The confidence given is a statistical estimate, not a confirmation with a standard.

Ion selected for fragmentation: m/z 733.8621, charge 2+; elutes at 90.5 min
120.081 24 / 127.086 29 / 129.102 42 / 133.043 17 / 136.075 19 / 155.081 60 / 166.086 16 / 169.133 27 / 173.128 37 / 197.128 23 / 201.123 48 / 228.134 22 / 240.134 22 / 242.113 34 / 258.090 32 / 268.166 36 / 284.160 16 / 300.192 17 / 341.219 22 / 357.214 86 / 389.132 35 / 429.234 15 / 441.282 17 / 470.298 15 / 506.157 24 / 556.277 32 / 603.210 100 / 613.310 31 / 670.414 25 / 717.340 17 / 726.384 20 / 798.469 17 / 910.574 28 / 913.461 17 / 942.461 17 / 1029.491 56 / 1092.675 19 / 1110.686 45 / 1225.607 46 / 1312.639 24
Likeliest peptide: GPSPVSSEGIKDFF
Probability: 0.99
Also possible: none
Mods: none; Cleavages seen: 7 of 13; Protein: Solute carrier family 12 member 5 (SLC12A5, Q9H2X9); Residues whose order the peaks leave open: G1-P2, P4-V5, S7-E8, G9-I10, K11-F13
Ion assignments: {"166.086": "y1", "556.277": "y4", "726.384": "y6", "942.461": "y8", "1029.491": "y9", "1225.607": "y11", "613.310": "y11^2", "1312.639": "y12", "155.081": "b2", "242.113": "b3", "127.086": "a2", "284.160": "int SPV", "357.214": "int IKD", "120.081": "imm. F"}

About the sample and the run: Organism: Homo sapiens. Digestion enzyme: chymotrypsin. MS/MS on Orbitrap Eclipse, fragmentation by HCD.